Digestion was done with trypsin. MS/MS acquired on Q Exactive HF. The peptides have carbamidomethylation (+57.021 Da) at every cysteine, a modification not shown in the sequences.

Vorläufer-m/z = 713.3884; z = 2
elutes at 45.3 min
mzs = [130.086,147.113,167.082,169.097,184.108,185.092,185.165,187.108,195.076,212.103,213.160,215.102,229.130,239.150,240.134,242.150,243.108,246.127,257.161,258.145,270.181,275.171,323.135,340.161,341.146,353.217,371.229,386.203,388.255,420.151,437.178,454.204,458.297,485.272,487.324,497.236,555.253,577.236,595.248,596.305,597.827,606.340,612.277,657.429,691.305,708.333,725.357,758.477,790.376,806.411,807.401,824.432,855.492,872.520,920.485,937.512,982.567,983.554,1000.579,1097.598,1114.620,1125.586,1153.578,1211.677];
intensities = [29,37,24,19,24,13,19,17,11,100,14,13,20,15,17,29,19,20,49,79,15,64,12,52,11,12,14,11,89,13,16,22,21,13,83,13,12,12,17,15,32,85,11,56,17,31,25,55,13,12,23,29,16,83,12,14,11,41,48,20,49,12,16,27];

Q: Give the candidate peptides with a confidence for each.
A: VDPNQNTGIVIQK, 99%

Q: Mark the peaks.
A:
130.086,y1-NH3
147.113,y1
184.108,PN-CO internal
185.165,IV-CO internal
187.108,a2
212.103,PN internal
213.160,IV internal
215.102,b2
242.150,IQ internal
243.108,NQ internal
257.161,y2-H2O
258.145,y2-NH3
270.181,GIV internal
275.171,y2
340.161,PNQ internal
371.229,y3-NH3
386.203,NTGI internal
388.255,y3
454.204,PNQN internal
487.324,y4
555.253,PNQNT internal
597.827,y11-NH3++
606.340,y11++
612.277,PNQNTG internal
657.429,y6
758.477,y7
855.492,y8-NH3
872.520,y8
982.567,y9-H2O
983.554,y9-NH3
1000.579,y9
1097.598,y10-NH3
1114.620,y10
1211.677,y11

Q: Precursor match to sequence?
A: The theoretical m/z is 713.3884, which gives an error of -0.1 ppm.

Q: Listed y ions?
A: y1, y2, y3, y4, y6, y7, y8, y9, y10 and y11.

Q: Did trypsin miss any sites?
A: It has none.

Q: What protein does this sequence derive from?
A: Pectinesterase (KK1_034912, A0A151RMA2), residues 246 to 258.